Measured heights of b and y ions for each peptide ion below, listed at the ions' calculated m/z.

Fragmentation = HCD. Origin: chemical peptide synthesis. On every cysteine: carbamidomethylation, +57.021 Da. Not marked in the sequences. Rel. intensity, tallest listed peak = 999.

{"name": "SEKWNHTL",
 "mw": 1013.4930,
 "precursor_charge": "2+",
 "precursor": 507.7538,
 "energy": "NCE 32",
 "peaks": [[132.102, 238, "y1"], [217.082, 954, "b2"], [233.150, 965, "y2"], [345.177, 148, "b3"], [370.208, 681, "y3"], [391.683, 908, "b6²⁺"], [399.716, 806, "y6²⁺"], [442.206, 738, "b7²⁺"], [464.238, 159, "y7²⁺"], [484.251, 420, "y4"], [531.256, 284, "b4"], [645.299, 318, "b5"], [670.331, 806, "y5"], [782.358, 613, "b6"], [798.426, 999, "y6"]]}

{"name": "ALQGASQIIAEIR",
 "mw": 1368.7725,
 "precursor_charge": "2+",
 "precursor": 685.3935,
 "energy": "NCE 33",
 "peaks": [[175.119, 240, "y1"], [185.128, 360, "b2"], [288.203, 450, "y2"], [313.187, 210, "b3"], [370.208, 140, "b4"], [417.246, 170, "y3"], [441.246, 70, "b5"], [488.283, 519, "y4"], [528.278, 40, "b6"], [593.333, 80, "y11²⁺"], [601.367, 619, "y5"], [656.336, 30, "b7"], [714.451, 390, "y6"], [769.420, 40, "b8"], [842.509, 220, "y7"], [929.541, 659, "y8"], [1000.579, 230, "y9"], [1057.600, 999, "y10"], [1185.659, 180, "y11"]]}

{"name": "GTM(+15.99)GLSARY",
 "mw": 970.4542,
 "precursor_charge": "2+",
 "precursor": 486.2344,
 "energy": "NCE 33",
 "peaks": [[159.076, 70, "b2"], [182.081, 70, "y1"], [306.112, 30, "b3"], [338.182, 40, "y2"], [363.133, 40, "b4"], [395.697, 30, "b8²⁺"], [407.200, 70, "y7²⁺"], [409.219, 110, "y3"], [457.724, 10, "y8²⁺"], [496.251, 699, "y4"], [609.336, 190, "y5"], [666.357, 999, "y6"], [813.392, 150, "y7"]]}

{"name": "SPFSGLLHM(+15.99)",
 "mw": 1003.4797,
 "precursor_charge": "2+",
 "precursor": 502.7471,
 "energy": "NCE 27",
 "peaks": [[166.053, 160, "y1"], [185.092, 549, "b2"], [303.112, 310, "y2"], [332.160, 280, "b3"], [410.705, 170, "y7²⁺"], [416.196, 140, "y3"], [419.193, 140, "b4"], [420.224, 60, "b8²⁺"], [459.231, 999, "y8²⁺"], [476.214, 30, "b5"], [529.280, 70, "y4"], [586.302, 490, "y5"], [589.298, 50, "b6"], [673.334, 979, "y6"], [702.382, 70, "b7"], [820.402, 819, "y7"], [839.441, 60, "b8"], [917.455, 20, "y8"]]}

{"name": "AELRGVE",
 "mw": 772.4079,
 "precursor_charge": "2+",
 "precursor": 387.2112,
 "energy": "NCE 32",
 "peaks": [[148.060, 280, "y1"], [201.087, 170, "b2"], [460.251, 110, "y4"], [470.272, 50, "b4"], [527.294, 140, "b5"], [573.336, 999, "y5"], [626.362, 50, "b6"], [702.378, 330, "y6"]]}

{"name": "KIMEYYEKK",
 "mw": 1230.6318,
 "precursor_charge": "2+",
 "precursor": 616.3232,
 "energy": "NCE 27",
 "peaks": [[147.113, 200, "y1"], [242.186, 90, "b2"], [275.208, 250, "y2"], [404.250, 50, "y3"], [552.276, 110, "y8²⁺"], [730.377, 110, "y5"], [828.396, 70, "b6"], [859.420, 160, "y6"], [957.439, 300, "b7"], [990.460, 999, "y7"], [1085.534, 220, "b8"], [1103.544, 569, "y8"]]}

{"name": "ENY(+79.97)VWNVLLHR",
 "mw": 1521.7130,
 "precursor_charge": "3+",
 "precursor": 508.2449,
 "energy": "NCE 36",
 "peaks": [[156.593, 30, "y2²⁺"], [175.119, 569, "y1"], [213.135, 20, "y3²⁺"], [312.178, 290, "y2"], [425.262, 819, "y3"], [487.122, 190, "b3"], [538.346, 999, "y4"], [586.191, 140, "b4"], [637.414, 300, "y5"], [751.457, 280, "y6"], [886.313, 50, "b6"], [937.537, 140, "y7"]]}

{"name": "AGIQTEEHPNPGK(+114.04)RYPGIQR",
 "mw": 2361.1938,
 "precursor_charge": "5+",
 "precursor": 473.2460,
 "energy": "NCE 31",
 "peaks": [[129.066, 100, "b2"], [175.119, 70, "y1"], [242.150, 100, "b3"], [285.672, 20, "y5²⁺"], [303.178, 120, "y2"], [416.262, 30, "y3"], [429.242, 220, "y10³⁺"], [473.283, 110, "y4"], [499.608, 280, "y12³⁺"], [545.294, 170, "y13³⁺"], [566.323, 90, "y8²⁺"], [570.336, 70, "y5"], [588.308, 100, "y14³⁺"], [594.833, 120, "y9²⁺"], [631.322, 140, "y15³⁺"], [643.360, 619, "y10²⁺"], [665.005, 549, "y16³⁺"], [687.348, 20, "b18³⁺"], [700.381, 100, "y11²⁺"], [707.691, 170, "y17³⁺"], [733.399, 30, "y6"], [748.908, 999, "y12²⁺"], [817.437, 90, "y13²⁺"], [881.958, 60, "y14²⁺"], [946.480, 50, "y15²⁺"]]}

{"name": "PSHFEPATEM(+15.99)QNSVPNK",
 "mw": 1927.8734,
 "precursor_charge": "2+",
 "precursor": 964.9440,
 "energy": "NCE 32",
 "peaks": [[147.113, 30, "y1"], [261.156, 70, "y2"], [322.151, 150, "b3"], [358.208, 999, "y3"], [457.277, 40, "y4"], [469.219, 160, "b4"], [544.309, 30, "y5"], [598.262, 410, "b5"], [658.352, 30, "y6"], [736.809, 10, "b13²⁺"], [766.352, 50, "b7"], [867.400, 30, "b8"], [872.902, 90, "y15²⁺"], [916.418, 30, "y16²⁺"], [933.446, 290, "y8"], [996.442, 30, "b9"], [1062.488, 10, "y9"], [1143.478, 10, "b10"], [1163.536, 10, "y10"], [1331.626, 240, "y12"], [1460.669, 40, "y13"], [1472.611, 10, "b13"], [1571.679, 70, "b14"]]}

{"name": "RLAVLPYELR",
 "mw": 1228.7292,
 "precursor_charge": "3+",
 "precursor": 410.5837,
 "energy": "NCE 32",
 "peaks": [[175.119, 200, "y1"], [270.192, 20, "b2"], [288.203, 270, "y2"], [339.184, 160, "y5²⁺"], [341.230, 280, "b3"], [417.246, 160, "y3"], [440.298, 999, "b4"], [553.382, 340, "b5"], [580.309, 480, "y4"], [677.362, 839, "y5"]]}

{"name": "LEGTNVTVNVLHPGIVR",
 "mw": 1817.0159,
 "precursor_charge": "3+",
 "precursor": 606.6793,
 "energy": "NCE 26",
 "peaks": [[175.119, 90, "y1"], [243.134, 649, "b2"], [274.187, 40, "y2"], [300.155, 100, "b3"], [339.706, 50, "y6²⁺"], [401.203, 60, "b4"], [502.804, 80, "y9²⁺"], [541.346, 909, "y5"], [552.338, 120, "y10²⁺"], [602.862, 539, "y11²⁺"], [639.346, 90, "b12²⁺"], [652.396, 160, "y12²⁺"], [678.405, 220, "y6"], [709.417, 230, "y13²⁺"], [715.362, 50, "b7"], [759.941, 140, "y14²⁺"], [788.452, 999, "y15²⁺"], [791.489, 110, "y7"], [814.430, 70, "b8"], [852.973, 320, "y16²⁺"], [1004.600, 120, "y9"], [1027.542, 40, "b10"], [1103.668, 50, "y10"], [1204.716, 60, "y11"]]}

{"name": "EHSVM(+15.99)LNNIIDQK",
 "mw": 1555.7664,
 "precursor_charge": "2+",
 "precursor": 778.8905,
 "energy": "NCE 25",
 "peaks": [[147.113, 130, "y1"], [267.109, 939, "b2"], [275.171, 559, "y2"], [354.141, 250, "b3"], [390.198, 509, "y3"], [453.209, 110, "b4"], [471.211, 50, "b8²⁺"], [503.282, 320, "y4"], [527.753, 70, "b9²⁺"], [584.295, 20, "b10²⁺"], [600.245, 150, "b5"], [616.366, 100, "y5"], [641.808, 20, "b11²⁺"], [645.840, 20, "y11²⁺"], [705.838, 50, "b12²⁺"], [713.329, 100, "b6"], [714.369, 350, "y12²⁺"], [730.409, 130, "y6"], [827.372, 80, "b7"], [844.452, 260, "y7"], [941.415, 90, "b8"], [957.536, 310, "y8"], [1054.499, 210, "b9"], [1104.572, 519, "y9"], [1167.583, 300, "b10"], [1203.640, 260, "y10"], [1282.610, 360, "b11"], [1290.672, 999, "y11"], [1410.668, 60, "b12"]]}

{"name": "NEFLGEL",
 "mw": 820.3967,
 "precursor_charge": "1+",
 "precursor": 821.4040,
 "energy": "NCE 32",
 "peaks": [[132.102, 20, "y1"], [244.093, 739, "b2"], [391.161, 999, "b3"], [431.250, 30, "y4"], [504.245, 90, "b4"], [561.267, 40, "b5"], [578.318, 30, "y5"], [690.309, 20, "b6"]]}

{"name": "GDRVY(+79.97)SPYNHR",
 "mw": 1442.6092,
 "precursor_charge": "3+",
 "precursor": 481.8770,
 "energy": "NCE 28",
 "peaks": [[156.593, 50, "y2²⁺"], [175.119, 230, "y1"], [213.614, 70, "y3²⁺"], [312.178, 230, "y2"], [329.157, 110, "b3"], [336.131, 70, "b5²⁺"], [343.672, 669, "y5²⁺"], [379.647, 130, "b6²⁺"], [387.188, 80, "y6²⁺"], [426.221, 999, "y3"], [428.173, 290, "b7²⁺"], [428.225, 310, "b4"], [508.703, 50, "y7²⁺"], [558.237, 30, "y8²⁺"], [589.284, 569, "y4"], [635.256, 20, "b10²⁺"], [671.255, 280, "b5"], [686.337, 559, "y5"], [758.287, 919, "b6"], [773.369, 150, "y6"], [1018.403, 60, "b8"], [1132.446, 70, "b9"]]}